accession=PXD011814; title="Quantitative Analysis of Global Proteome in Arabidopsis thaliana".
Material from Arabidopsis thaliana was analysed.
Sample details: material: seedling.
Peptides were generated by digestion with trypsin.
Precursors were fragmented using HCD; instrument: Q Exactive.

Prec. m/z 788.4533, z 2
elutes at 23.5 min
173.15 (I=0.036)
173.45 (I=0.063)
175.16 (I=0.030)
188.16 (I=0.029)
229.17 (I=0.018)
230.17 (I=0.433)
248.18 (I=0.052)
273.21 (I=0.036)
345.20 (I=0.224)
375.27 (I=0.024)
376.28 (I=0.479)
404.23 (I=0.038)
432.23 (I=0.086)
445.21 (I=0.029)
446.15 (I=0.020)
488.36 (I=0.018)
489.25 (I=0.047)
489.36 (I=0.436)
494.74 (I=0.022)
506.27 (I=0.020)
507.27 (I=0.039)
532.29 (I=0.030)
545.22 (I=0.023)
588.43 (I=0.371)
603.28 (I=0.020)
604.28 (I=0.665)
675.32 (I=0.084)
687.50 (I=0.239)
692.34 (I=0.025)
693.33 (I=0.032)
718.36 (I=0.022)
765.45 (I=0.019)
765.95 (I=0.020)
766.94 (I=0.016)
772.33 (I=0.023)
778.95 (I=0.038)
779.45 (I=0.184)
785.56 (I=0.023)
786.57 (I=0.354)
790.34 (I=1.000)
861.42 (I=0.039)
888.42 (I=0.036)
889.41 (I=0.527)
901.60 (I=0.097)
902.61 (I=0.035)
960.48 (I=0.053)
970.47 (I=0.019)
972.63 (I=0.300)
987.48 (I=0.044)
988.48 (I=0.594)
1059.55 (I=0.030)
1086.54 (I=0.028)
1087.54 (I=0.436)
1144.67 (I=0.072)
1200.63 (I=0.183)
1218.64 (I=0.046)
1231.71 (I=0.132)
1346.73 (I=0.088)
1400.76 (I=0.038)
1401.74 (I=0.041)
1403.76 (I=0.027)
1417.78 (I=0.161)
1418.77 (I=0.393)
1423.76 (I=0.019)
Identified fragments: y1 +K(+229.16) at 376.28, y2 +L at 489.36, y3 +V at 588.43, y4 +V at 687.50, y5 +V at 786.57, y6 +D at 901.60, y7 +A at 972.63, y9 +GD at 1144.67, y10 +S at 1231.71, b1 +(+229.16)-D at 345.20, b2 +S at 432.23, b3 +G at 489.25, b4 +D at 604.28, b5 +A at 675.32, b6 +D at 790.34, b7 +V at 889.41, b8 +V at 988.48, b9 +V at 1087.54, b10 +L at 1200.63, b6-H2O at 772.33, b8-H2O at 970.47, a2 at 404.23, a8 at 960.48, a9 at 1059.55, prec-H2O²⁺ at 779.45, whole tag at 230.17
Sequence: (+229.16)-DSGDADVVVLK(+229.16), 0.99
Formula: C63[13C]8H120N14[15N]2O23
Calculated mass: 1574.8921 Da
Error: -0.1 ppm
Share of listed intensity explained: 81%
Cleavages seen: 10 of 10
Residues whose order the peaks leave open: none